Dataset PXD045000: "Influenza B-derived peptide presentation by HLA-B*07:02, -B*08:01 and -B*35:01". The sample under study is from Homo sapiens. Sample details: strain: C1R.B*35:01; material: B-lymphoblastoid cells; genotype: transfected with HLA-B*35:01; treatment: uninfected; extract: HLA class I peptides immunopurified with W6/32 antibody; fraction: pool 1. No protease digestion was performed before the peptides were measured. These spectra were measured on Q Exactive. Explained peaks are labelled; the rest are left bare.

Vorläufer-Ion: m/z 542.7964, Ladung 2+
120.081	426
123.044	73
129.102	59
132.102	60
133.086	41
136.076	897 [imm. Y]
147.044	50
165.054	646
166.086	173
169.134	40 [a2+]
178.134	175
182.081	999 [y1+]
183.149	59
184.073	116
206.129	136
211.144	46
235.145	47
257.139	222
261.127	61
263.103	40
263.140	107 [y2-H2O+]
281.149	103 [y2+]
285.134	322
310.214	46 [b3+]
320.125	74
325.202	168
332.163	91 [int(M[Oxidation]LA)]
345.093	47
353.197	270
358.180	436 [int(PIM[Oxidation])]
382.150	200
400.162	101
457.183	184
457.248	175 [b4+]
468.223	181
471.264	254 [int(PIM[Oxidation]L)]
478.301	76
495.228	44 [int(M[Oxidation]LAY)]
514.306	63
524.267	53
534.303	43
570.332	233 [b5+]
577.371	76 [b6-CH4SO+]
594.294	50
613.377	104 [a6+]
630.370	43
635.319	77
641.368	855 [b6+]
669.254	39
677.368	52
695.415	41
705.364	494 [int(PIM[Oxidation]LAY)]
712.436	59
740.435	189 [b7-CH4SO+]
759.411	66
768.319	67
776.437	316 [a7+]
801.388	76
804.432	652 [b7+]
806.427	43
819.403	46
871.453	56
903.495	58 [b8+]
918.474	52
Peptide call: VPIM[Oxidation]LAYVY
Conf.: 0.99
Competing matches: none close
Mods: oxidation on M4
Calculated mass: 1083.5675 Da
Precursor error: +9.9 ppm
Share of listed intensity explained: 55%
Cleavages seen: 6 of 8
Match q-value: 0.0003
Order not shown by the fragments: V1-I3